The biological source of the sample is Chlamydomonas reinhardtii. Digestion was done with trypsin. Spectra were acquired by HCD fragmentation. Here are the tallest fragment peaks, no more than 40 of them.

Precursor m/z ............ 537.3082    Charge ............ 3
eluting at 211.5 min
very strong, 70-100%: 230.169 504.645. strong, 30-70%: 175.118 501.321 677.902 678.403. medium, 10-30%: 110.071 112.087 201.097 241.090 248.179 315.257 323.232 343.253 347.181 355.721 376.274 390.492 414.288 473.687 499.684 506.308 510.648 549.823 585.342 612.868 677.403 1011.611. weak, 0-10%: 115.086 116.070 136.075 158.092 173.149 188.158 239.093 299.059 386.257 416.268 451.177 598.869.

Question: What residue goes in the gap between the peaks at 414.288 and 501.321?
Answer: Spacing 87.033 -> serine (S), residue mass 87.032.

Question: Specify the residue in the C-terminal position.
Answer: The residue is arginine (R).

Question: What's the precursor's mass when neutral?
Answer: Multiplying (m/z − 1.00728) by 3 gives a neutral mass of 1608.903 Da.

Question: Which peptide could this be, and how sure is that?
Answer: [TMT6plex]-LASPS[Phospho]AEK[TMT6plex]LR
Conf.: 99%

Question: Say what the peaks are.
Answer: y1 +R = 175.118, y3^2 +K[TMT6plex]L = 323.232, b1 +[TMT6plex]-L = 343.253, b2 +A = 414.288, b3 +S = 501.321, y1-17 = 158.092, y7-98 = 1011.611, y7-98^2 = 506.308, y8-98^2 = 549.823, y9-98^2 = 585.342, b8-98^2 = 612.868, a1 = 315.257, precursor-98^3 = 504.645, imm R-17 = 112.087, intact tag = 230.169

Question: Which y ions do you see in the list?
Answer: y1 and y3.

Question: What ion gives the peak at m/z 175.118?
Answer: The annotation at m/z 175.118 is y1, which stands for the last residue (R), charge 1+.

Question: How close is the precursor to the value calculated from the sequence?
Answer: theoretical_mz=537.3075; error=+1.3 ppm.